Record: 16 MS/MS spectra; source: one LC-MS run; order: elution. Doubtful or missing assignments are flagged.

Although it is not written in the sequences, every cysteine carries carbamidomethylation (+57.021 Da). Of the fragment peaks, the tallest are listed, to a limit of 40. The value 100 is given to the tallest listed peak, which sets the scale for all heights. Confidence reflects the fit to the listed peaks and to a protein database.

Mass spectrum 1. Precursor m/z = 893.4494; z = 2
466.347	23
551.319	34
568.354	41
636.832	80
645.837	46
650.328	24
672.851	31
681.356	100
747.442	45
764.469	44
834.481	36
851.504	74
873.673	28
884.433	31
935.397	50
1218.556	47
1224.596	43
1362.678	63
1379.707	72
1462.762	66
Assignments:
* 551.319 = b5-17
* 568.354 = b5
* 645.837 = b13-18^2
* 681.356 = b14-18^2
* 747.442 = b7-17
* 764.469 = b7
* 834.481 = b8-17
* 851.504 = b8
* 935.397 = y10
* 1218.556 = y13
* 1379.707 = b14
Top candidate: QLKPTPVSPDGSTAVDSS, probability 60%

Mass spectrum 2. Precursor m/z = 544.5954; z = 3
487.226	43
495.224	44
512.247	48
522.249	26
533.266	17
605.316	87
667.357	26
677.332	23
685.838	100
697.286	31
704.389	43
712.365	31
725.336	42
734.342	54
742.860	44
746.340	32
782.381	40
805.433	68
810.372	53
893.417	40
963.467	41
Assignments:
* 495.224 = y3-17
* 512.247 = y3
* 677.332 = y12-17^2
* 685.838 = y12^2
* 712.365 = y5
* 734.342 = b13-18^2
* 742.860 = y13^2
* 963.467 = y7
Top candidate: FNGGGHVNHSIFW[Dioxidation]K, probability 40%

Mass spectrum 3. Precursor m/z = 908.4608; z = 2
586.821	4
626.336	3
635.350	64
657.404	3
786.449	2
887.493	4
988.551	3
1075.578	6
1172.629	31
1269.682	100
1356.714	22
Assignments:
* 586.821 = y10^2
* 626.336 = y11-18^2
* 635.350 = y11^2
* 657.404 = y5
* 786.449 = y6
* 887.493 = y7
* 988.551 = y8
* 1075.578 = y9
* 1172.629 = y10
* 1269.682 = y11
* 1356.714 = y12
Top candidate: AVDSSSPPSTTELQIQR, probability 99%
Formula: C75H126N22O30; Cleavages seen: 8 of 16; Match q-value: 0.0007

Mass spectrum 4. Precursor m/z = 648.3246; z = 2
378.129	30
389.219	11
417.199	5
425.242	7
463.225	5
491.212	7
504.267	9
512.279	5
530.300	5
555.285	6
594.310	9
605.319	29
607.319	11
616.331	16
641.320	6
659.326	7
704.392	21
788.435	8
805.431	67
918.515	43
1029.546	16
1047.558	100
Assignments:
* 378.129 = b3
* 417.199 = internal-TVTD
* 463.225 = a4
* 491.212 = b4
* 504.267 = y4
* 605.319 = y5
* 704.392 = y6
* 805.431 = y7
* 918.515 = y8
* 1029.546 = y9-18
* 1047.558 = y9
Top candidate: TM[Oxidation]ELTVTDIEK, probability 99%
Formula: C54H94N12O22S; Cleavages seen: 6 of 10; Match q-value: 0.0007; Protein's organism: Arabidopsis thaliana

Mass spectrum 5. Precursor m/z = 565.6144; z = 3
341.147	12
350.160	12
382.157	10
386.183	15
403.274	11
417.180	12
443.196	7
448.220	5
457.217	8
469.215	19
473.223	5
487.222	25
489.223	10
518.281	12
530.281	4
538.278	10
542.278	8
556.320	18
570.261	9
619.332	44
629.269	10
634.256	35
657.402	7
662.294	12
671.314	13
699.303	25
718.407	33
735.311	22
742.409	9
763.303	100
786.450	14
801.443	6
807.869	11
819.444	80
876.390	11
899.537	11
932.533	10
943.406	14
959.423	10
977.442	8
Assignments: none made
Top candidate: no confident match

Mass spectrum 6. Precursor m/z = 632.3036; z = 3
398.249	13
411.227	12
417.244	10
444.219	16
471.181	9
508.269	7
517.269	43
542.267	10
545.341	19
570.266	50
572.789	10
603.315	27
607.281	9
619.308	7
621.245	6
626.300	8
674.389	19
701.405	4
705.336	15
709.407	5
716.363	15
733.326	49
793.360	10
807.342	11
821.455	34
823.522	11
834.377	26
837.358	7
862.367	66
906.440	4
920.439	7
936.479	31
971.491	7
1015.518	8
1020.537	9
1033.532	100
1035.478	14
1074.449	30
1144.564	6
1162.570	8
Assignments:
* 411.227 = y6^2
* 417.244 = y3
* 508.269 = y8-18^2
* 517.269 = y8^2
* 542.267 = a5
* 545.341 = y4
* 570.266 = b5
* 572.789 = y9-18^2
* 626.300 = parent-18^3
* 674.389 = y5
* 705.336 = a6
* 733.326 = b6
* 821.455 = y6
* 834.377 = a7
* 862.367 = b7
* 936.479 = y7
* 1015.518 = y8-18
* 1033.532 = y8
* 1074.449 = b9
* 1144.564 = y9-18
* 1162.570 = y9
Top candidate: [Formyl]-NRDGVYEPDFEKLER, probability 70%

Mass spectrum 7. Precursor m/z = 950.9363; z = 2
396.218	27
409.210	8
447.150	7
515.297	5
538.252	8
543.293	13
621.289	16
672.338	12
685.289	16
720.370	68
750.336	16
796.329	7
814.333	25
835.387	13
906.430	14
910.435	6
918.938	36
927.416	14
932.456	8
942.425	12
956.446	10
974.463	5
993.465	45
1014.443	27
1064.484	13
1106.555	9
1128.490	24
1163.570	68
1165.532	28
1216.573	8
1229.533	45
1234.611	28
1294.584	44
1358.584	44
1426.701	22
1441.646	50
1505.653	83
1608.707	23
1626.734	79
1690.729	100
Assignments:
* 409.210 = y3
* 515.297 = a5
* 538.252 = y4
* 543.293 = b5
* 621.289 = y5-64
* 672.338 = b6
* 685.289 = y5
* 750.336 = y6-64
* 796.329 = y6-18
* 814.333 = y6
* 918.938 = parent-64^2
* 927.416 = y7
* 942.425 = parent-17^2
* 956.446 = b9-18
* 974.463 = b9
* 1014.443 = y8
* 1128.490 = y9
* 1229.533 = y10
* 1294.584 = y11-64
* 1358.584 = y11
* 1441.646 = y12-64
* 1505.653 = y12
* 1626.734 = y14-64
* 1690.729 = y14
Top candidate: PIGQFETNSIEM[Oxidation]EDFK, probability 99%
Formula: C83H125N19O30S; Cleavages seen: 11 of 15; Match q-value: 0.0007

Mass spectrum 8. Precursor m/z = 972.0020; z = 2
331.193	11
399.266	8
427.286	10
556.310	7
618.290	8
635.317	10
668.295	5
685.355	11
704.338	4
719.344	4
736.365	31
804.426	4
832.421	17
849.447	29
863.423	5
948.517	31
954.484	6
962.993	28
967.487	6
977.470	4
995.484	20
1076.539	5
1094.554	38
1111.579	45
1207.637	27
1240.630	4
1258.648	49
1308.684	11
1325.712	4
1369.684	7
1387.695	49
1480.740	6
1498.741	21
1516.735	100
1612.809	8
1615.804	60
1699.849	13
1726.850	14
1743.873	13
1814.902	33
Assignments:
* 556.310 = b5
* 618.290 = y5-17
* 635.317 = y5
* 685.355 = b6
* 719.344 = y6-17
* 736.365 = y6
* 804.426 = a7
* 832.421 = b7
* 849.447 = y7
* 863.423 = y14-18^2
* 948.517 = y8
* 962.993 = parent-18^2
* 967.487 = a8
* 977.470 = b8-18
* 995.484 = b8
* 1076.539 = b9-18
* 1094.554 = b9
* 1111.579 = y9
* 1207.637 = b10
* 1240.630 = y10-18
* 1258.648 = y10
* 1308.684 = b11
* 1369.684 = y11-18
* 1387.695 = y11
* 1480.740 = b12-18
* 1516.735 = y12
* 1612.809 = b13
* 1615.804 = y13
* 1699.849 = b14
* 1726.850 = y14-17
* 1743.873 = y14
* 1814.902 = y15
Top candidate: KAQVEEFYVITW[Trp->Kynurenin]NSPK, probability 90%
Formula: C90H135N21O27; Cleavages seen: 13 of 15; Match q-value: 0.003

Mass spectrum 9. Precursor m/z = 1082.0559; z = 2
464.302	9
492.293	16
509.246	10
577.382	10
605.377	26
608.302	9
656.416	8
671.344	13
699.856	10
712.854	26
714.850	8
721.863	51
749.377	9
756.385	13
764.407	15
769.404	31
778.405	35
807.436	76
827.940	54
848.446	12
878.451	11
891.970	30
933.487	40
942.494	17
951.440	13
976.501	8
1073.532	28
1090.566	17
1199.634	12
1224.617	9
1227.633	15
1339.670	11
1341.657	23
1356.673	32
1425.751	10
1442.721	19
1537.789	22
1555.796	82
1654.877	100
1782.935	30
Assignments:
* 464.302 = a4
* 492.293 = b4
* 577.382 = a5
* 605.377 = b5
* 608.302 = y5
* 671.344 = b11^2
* 712.854 = b12-18^2
* 721.863 = b12^2
* 749.377 = internal-PWHNTI
* 769.404 = b13-18^2
* 778.405 = b13^2
* 807.436 = b7
* 827.940 = b14^2
* 891.970 = b15^2
* 933.487 = b16-18^2
* 942.494 = b16^2
* 1073.532 = y9
* 1090.566 = b9
* 1199.634 = a10
* 1227.633 = b10
* 1341.657 = b11
* 1356.673 = y11
* 1442.721 = b12
* 1537.789 = b13-18
* 1555.796 = b13
* 1654.877 = b14
* 1782.935 = b15
Top candidate: LLQHLSDPWHNTIVQTFN, probability 99%
Formula: C99H147N27O28; Cleavages seen: 11 of 17; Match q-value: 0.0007

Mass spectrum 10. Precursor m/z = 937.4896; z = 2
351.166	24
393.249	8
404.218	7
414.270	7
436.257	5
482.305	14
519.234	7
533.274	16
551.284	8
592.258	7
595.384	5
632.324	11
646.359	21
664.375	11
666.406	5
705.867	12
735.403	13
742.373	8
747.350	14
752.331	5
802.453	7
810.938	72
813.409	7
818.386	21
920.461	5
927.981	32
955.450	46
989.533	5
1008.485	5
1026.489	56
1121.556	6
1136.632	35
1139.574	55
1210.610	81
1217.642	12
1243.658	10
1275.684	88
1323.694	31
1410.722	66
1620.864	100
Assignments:
* 351.166 = b4
* 404.218 = y4
* 519.234 = y5
* 533.274 = b6-18
* 551.284 = b6
* 595.384 = internal-PLSLAL
* 632.324 = y6
* 646.359 = b7-18
* 664.375 = b7
* 705.867 = y14^2
* 735.403 = b8
* 747.350 = y7
* 810.938 = y16^2
* 818.386 = y8
* 955.450 = y9
* 1008.485 = y10-18
* 1026.489 = y10
* 1121.556 = y11-18
* 1139.574 = y11
* 1210.610 = y12
* 1323.694 = y13
* 1410.722 = y14
* 1620.864 = y16
Top candidate: [Formyl]-GPAPLSLALAHADIDEAGK, probability 85%
Formula: C82H132N22O28; Cleavages seen: 13 of 18; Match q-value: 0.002

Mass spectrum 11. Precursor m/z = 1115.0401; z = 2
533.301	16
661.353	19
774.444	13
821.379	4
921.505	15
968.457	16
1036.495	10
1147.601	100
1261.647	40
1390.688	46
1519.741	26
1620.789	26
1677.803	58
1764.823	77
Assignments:
* 533.301 = y5
* 661.353 = y6
* 774.444 = y7
* 821.379 = b8-18
* 921.505 = y8
* 1147.601 = y10
* 1261.647 = y11
* 1390.688 = y12
* 1519.741 = y13
* 1620.789 = y14
* 1677.803 = y15
* 1764.823 = y16
Top candidate: FGIFSGTEENPEFIQSVEAK, probability 99%
Formula: C101H149N23O34; Cleavages seen: 11 of 19; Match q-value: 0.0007; Protein's organism: Arabidopsis thaliana

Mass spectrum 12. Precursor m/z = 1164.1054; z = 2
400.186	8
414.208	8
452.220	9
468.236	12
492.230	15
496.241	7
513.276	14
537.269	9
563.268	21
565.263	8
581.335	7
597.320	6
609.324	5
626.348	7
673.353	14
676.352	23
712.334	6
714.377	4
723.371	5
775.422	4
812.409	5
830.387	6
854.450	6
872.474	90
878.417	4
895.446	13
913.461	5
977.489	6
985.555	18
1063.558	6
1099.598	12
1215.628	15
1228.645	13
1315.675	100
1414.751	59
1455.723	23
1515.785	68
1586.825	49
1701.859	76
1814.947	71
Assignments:
* 400.186 = b4
* 492.230 = y4
* 496.241 = b5-17
* 563.268 = y5
* 597.320 = internal-PVLATD
* 609.324 = b6-17
* 626.348 = b6
* 676.352 = y6
* 723.371 = b7-18
* 775.422 = y7
* 812.409 = b8
* 854.450 = y8-18
* 872.474 = y8
* 895.446 = b9-18
* 913.461 = b9
* 985.555 = y9
* 1099.598 = y10
* 1228.645 = y11
* 1315.675 = y12
* 1414.751 = y13
* 1455.723 = b14
* 1515.785 = y14
* 1586.825 = y15
* 1701.859 = y16
* 1814.947 = y17
Top candidate: VGENILDATVSENLPVLATDEK, probability 99%
Formula: C100H167N25O38; Cleavages seen: 15 of 21; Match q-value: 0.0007; Protein's organism: Arabidopsis thaliana

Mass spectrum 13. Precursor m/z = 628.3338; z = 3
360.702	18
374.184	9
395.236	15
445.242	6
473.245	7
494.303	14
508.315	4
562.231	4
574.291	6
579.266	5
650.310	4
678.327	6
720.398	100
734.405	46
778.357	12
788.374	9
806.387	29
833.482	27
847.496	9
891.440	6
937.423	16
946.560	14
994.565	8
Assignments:
* 360.702 = y6^2
* 395.236 = y3
* 473.245 = internal-PEVF
* 494.303 = y4
* 574.291 = internal-PEVFT
* 579.266 = b5
* 678.327 = b6
* 720.398 = y6
* 788.374 = b8-18
* 806.387 = b8
* 833.482 = y7
* 937.423 = b9
* 946.560 = y8
Top candidate: W[Trp->Kynurenin]AM[Oxidation]LGVAGMLLPEVFTK, probability 85%
Formula: C87H139N19O23S2; Cleavages seen: 8 of 16; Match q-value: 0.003; Protein's organism: Arabidopsis thaliana

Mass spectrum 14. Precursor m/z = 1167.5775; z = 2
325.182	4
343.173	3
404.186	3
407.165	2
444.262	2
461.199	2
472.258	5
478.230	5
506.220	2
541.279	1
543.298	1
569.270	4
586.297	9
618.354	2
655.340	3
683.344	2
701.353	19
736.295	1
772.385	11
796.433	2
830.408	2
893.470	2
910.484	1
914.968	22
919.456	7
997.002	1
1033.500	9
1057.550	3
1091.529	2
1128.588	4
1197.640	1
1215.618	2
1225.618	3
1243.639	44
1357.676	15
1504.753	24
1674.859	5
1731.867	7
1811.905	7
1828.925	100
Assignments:
* 472.258 = internal-IFNP
* 478.230 = a5
* 506.220 = b5
* 543.298 = internal-PLNFA
* 586.297 = internal-PGGIFN
* 683.344 = y6-18
* 701.353 = y6
* 772.385 = y7
* 830.408 = b9
* 914.968 = y17^2
* 919.456 = y8
* 1033.500 = y9
* 1091.529 = b11
* 1128.588 = y10-18
* 1225.618 = y11-18
* 1243.639 = y11
* 1357.676 = y12
* 1504.753 = y13
* 1674.859 = y15
* 1731.867 = y16
* 1811.905 = y17-17
* 1828.925 = y17
Top candidate: GEVGYPGGIFNPLNFAPT[Formyl]QEAK, probability 35%

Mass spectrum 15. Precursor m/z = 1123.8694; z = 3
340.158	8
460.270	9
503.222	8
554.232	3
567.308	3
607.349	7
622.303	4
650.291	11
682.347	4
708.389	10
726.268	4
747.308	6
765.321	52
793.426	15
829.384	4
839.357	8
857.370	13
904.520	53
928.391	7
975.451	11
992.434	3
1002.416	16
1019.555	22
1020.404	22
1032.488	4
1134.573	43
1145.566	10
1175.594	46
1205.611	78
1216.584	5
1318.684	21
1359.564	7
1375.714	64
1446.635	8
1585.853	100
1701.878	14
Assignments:
* 460.270 = y4
* 607.349 = y5
* 650.291 = internal-PGGQYF
* 708.389 = y6
* 726.268 = b8-18
* 793.426 = y15^2
* 839.357 = b9-18
* 857.370 = b9
* 904.520 = y8
* 1002.416 = b10-18
* 1019.555 = y9
* 1134.573 = y10
* 1175.594 = y22^2
* 1205.611 = y11
* 1318.684 = y12
* 1359.564 = b14
* 1375.714 = y13
* 1585.853 = y15
Top candidate: DGVGEGNDLYPGGQYFDPLGLADDPVTFAELK, probability 90%
Formula: C152H221N35O52; Cleavages seen: 13 of 31; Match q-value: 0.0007; Protein's organism: Arabidopsis thaliana

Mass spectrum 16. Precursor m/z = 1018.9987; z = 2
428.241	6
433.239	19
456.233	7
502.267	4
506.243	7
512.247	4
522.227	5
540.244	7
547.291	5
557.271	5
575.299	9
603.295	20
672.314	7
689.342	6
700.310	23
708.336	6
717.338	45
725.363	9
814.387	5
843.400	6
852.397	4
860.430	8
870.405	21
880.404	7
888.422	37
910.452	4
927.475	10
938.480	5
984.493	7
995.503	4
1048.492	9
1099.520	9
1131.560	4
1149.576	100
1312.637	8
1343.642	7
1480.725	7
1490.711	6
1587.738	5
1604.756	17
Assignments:
* 506.243 = internal-PFFN
* 540.244 = b7-17
* 547.291 = y5
* 557.271 = b7
* 603.295 = internal-PFFNP
* 708.336 = b9-17
* 725.363 = b9
* 860.430 = a10
* 870.405 = b10-18
* 888.422 = b10
* 938.480 = y8
* 995.503 = y9
* 1099.520 = b13
* 1149.576 = y11
* 1312.637 = y12
* 1343.642 = b15
* 1480.725 = y14
* 1490.711 = b16
* 1587.738 = b17-17
* 1604.756 = b17
Top candidate: GLAGSGNPAYPGGPFFNPLGF, probability 90%
Formula: C97H133N23O26; Cleavages seen: 8 of 20; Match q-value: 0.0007; Protein's organism: Arabidopsis thaliana

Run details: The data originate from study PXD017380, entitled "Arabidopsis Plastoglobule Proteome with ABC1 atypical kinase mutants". The sample was sourced from Arabidopsis thaliana. Sample conditions: strain: Col-0; time: 2.5 weeks growth; medium: soil, 16 hour photoperiod. Protein digestion was performed with trypsin. Instrument | Q Exactive.